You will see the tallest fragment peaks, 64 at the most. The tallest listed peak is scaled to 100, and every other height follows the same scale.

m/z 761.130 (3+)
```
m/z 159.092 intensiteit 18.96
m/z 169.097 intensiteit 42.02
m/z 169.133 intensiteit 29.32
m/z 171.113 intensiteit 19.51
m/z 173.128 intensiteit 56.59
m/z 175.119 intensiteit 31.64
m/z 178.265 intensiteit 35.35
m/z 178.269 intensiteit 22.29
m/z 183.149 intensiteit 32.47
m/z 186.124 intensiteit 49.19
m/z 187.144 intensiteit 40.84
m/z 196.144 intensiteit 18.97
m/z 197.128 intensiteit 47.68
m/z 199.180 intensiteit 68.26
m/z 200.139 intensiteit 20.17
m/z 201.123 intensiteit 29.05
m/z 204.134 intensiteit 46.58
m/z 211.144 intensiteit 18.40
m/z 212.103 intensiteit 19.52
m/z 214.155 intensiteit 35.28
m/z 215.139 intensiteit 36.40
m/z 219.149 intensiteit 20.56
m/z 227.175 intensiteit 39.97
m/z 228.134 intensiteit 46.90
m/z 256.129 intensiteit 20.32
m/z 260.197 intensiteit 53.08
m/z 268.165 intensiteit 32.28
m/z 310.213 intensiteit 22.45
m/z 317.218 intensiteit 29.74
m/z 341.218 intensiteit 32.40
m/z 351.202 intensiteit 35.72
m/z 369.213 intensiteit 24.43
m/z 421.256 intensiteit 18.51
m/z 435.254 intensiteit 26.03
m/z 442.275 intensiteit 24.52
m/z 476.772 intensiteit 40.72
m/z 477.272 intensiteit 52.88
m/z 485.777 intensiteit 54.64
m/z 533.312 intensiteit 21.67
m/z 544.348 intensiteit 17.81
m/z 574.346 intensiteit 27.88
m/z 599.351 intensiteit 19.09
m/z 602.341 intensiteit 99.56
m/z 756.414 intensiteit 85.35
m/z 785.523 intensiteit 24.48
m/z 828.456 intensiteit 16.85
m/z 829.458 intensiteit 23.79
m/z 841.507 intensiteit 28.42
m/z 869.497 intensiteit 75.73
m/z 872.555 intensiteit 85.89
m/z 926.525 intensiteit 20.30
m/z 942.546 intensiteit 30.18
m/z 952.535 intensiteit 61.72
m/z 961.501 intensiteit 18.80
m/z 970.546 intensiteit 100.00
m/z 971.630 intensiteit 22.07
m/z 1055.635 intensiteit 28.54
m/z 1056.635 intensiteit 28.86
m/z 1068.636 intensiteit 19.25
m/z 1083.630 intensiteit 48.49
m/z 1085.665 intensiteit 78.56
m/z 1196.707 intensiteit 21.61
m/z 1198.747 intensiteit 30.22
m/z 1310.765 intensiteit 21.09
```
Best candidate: AFRNIPGITLLNVSKLNILK(cam) (medium)
Marked peaks: 204.13 y1+, 317.22 y2+, 544.35 y4+, 785.52 y6+, 872.56 y7+, 971.63 y8+, 1085.67 y9+, 1198.75 y10+, 602.34 b5+, 756.41 b7+, 869.50 b8+, 435.25 b8++, 970.55 b9+, 485.78 b9++, 1083.63 b10+, 1196.71 b11+, 1310.77 b12+, 186.12 y1-H2O+, 1068.64 y9-NH3+, 952.54 b9-H2O+, 476.77 b9-H2O++, 533.31 b10-H2O++, 574.35 a5+, 841.51 a8+, 942.55 a9+, 1055.64 a10+, 171.11 int. GI, 183.15 int. IP-CO, 187.14 int. IT-CO, 197.13 int. IT-H2O, 199.18 int. LL-CO, 200.14 int. NI-CO, 211.14 int. IP, 215.14 int. IT, 227.18 int. LL, 228.13 int. NI, 268.17 int. IPG, 341.22 int. LLN, 369.21 int. PGIT, 1056.64 a10+ isotope

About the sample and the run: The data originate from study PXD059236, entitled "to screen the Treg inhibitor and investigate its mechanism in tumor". The analysed material came from Homo sapiens. The sample: strain: HEK293T expressing RUNX1-Clu-Myc; genotype: overexpression of RUNX1-Clu-Myc; treatment: MG132 then Lanatoside C; dose: MG132 5 µM; time: MG132 1 h, then Lanatoside C 6 h. Protease used: trypsin. Instrument: Orbitrap Fusion Lumos; fragmentation: HCD.